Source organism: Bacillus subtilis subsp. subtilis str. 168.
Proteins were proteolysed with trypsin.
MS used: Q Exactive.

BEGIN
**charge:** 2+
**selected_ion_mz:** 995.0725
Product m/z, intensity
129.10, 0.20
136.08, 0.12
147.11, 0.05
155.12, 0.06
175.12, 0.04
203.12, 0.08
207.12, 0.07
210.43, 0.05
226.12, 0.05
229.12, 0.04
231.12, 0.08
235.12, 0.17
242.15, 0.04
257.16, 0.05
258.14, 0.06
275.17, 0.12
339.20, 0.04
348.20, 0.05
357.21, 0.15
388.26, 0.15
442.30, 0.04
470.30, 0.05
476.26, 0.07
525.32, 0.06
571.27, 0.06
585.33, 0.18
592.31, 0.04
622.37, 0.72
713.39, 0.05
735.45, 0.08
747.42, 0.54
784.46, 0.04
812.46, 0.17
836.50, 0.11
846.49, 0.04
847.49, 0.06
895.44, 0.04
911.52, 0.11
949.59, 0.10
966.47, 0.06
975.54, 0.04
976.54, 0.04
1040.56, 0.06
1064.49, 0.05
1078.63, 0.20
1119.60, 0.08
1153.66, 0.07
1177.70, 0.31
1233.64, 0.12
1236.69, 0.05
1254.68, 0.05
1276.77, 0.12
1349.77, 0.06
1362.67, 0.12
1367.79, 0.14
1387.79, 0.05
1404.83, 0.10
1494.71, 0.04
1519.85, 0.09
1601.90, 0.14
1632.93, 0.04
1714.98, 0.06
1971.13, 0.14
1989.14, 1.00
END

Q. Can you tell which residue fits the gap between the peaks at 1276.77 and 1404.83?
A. Observed difference: 128.06. Matching residue: glutamine (Q). Residue mass: 128.06.

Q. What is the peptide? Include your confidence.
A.
#1 KLDLDQVVELTLPHLQK [99%]

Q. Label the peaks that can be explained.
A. 1989.14 [p] | 622.37 [y_5] | 1177.70 [y_10] | 129.10 [y_1-18] | 1078.63 [y_9] | 585.33 [b_5] | 235.12 [int(PH)] | 812.46 [b_7] | 388.26 [y_3] | 357.21 [b_3] | 1601.90 [b_14] | 1367.79 [b_12] | 1276.77 [y_11] | 275.17 [y_2] | 836.50 [y_7] | 911.52 [b_8] | 949.59 [y_8] | 1404.83 [y_12] | 1519.85 [y_13] | 735.45 [y_6] | 1153.66 [b_10] | 207.12 [int(PH-28)] | 476.26 [int(PHLQ)] | 1040.56 [b_9] | 1714.98 [b_15] | 525.32 [y_4] | 1349.77 [b_12-18] | 258.14 [y_2-17] | 348.20 [int(LPH)] | 1387.79 [y_12-17] | 1254.68 [b_11] | 713.39 [b_6] | 1236.69 [b_11-18] | 470.30 [b_4] | 147.11 [y_1] | 257.16 [y_2-18] | 784.46 [a_7] | 229.12 [int(LD)] | 242.15 [int(LQ)] | 339.20 [b_3-18] | 442.30 [a_4] | 1632.93 [y_14]

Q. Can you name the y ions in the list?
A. y1, y2, y3, y4, y5, y6, y7, y8, y9, y10, y11, y12, y13 and y14.

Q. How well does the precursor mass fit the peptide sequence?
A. Calc. m/z 995.0726, error -0.1 ppm.

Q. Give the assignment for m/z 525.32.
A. Assignment for m/z 525.32: y_4, i.e. the last 4 residues (HLQK), charge 1+.

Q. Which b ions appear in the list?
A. b3, b4, b5, b6, b7, b8, b9, b10, b11, b12, b14 and b15.